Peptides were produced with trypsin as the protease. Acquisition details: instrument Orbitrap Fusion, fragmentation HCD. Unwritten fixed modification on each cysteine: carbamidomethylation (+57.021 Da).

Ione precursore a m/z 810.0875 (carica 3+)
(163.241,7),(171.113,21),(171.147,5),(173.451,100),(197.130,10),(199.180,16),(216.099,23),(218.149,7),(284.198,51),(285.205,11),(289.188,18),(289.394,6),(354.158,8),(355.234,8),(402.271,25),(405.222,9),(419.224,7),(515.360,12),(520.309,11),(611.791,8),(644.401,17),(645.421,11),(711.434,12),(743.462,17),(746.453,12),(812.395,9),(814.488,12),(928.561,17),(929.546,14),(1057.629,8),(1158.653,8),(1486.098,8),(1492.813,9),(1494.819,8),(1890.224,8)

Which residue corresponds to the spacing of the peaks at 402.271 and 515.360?
The residue mass of leucine or isoleucine (L/I) is 113.084, which matches the gap of 113.089.

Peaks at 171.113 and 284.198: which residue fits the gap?
A gap of 113.085 fits leucine or isoleucine (L/I), residue mass 113.084.

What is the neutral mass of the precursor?
Multiplying (m/z − 1.00728) by 3 gives a neutral mass of 2427.241 Da.

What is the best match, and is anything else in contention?
GILIAYASM(ox)YGNTENAVEILAAK, very strong

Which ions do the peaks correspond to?
171.113 b2
218.149 y2
284.198 b3
289.188 y3
402.271 y4
515.360 y5
644.401 y6
743.462 y7
814.488 y8
928.561 y9
1158.653 y11

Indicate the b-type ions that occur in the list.
b2 and b3.

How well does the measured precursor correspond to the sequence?
We calculate m/z 810.0858, so the error is +2.1 ppm.

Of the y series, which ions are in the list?
y2, y3, y4, y5, y6, y7, y8, y9 and y11.

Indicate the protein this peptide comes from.
Metallo-beta-lactamase domain protein (HMPREF0397_1186, D5RDA1), residues 258 to 280.